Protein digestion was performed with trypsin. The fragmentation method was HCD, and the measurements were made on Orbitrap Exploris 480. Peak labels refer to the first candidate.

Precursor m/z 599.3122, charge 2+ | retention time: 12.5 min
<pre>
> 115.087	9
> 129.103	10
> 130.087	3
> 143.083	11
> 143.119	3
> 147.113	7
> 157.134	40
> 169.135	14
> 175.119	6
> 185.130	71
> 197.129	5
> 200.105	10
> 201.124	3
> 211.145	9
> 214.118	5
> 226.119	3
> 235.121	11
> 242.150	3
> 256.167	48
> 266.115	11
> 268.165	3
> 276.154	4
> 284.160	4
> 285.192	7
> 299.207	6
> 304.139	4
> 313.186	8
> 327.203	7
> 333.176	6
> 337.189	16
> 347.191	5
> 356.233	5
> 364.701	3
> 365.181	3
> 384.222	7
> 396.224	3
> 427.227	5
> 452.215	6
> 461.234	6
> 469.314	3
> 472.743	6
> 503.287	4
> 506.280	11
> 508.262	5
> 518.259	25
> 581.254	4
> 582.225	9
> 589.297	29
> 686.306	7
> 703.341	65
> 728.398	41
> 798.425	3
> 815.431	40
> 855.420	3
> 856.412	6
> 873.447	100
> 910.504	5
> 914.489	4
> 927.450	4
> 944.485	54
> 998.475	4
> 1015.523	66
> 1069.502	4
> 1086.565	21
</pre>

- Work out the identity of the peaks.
  129.103 is y1-H2O+ | 130.087 is y1-NH3+ | 147.113 is y1+ | 266.115 is b3-H2O+ | 333.176 is y3+ | 364.701 is y7++ | 365.181 is b4-H2O+ | 452.215 is b5-H2O+ | 503.287 is y5+ | 506.280 is y10++ | 728.398 is y7+ | 815.431 is y8+ | 914.489 is y9+

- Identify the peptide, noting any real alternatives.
  EGPVSPQAVADK
Match confidence: very high, 99%

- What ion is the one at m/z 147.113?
  Peak at m/z 147.113, assigned y1+: the last residue (K), charge 1+.

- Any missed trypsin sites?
  No missed sites.

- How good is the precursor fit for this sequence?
  Since the calculated m/z is 599.3091, the error works out to +5.1 ppm.

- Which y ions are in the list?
  y1, y3, y5, y7, y8, y9 and y10.